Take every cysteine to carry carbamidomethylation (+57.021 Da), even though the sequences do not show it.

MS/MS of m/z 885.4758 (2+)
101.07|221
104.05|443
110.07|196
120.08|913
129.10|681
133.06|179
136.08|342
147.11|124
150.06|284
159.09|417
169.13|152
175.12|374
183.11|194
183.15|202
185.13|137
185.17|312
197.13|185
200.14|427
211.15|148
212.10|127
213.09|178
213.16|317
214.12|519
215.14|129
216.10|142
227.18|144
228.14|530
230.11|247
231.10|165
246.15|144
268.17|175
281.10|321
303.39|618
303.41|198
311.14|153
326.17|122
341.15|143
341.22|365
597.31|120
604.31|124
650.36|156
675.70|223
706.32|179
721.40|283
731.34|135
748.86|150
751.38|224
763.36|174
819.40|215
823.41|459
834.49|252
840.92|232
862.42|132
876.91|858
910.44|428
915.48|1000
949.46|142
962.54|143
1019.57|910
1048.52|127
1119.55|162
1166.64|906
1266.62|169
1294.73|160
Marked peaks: y1 +R 175.12 | y5 650.36 | y6 +A 721.40 | y7 +L 834.49 | y8 +Q 962.54 | y9 +G 1019.57 | y10 +F 1166.64 | y11 +K 1294.73 | b2 +VN 214.12 | b5 +FDK 604.31 | b6 +F 751.38 | immonium Q 101.07 | immonium F 120.08
Peptide call: VNFDKFGQLATVFQR
Conf.: 99%
Alternatives: none found
Precursor error: +6.2 ppm | Matched intensity: 28% | Bonds covered: 9 of 14 | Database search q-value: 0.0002 | Organism: Drosophila melanogaster | Observed mass: 1768.937 Da | Order not shown by the fragments: V1-N2, F3-D4, T11-Q14

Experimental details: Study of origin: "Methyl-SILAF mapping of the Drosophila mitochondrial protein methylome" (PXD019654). Species: Drosophila melanogaster. The peptides result from digestion with trypsin. Precursors were fragmented using HCD.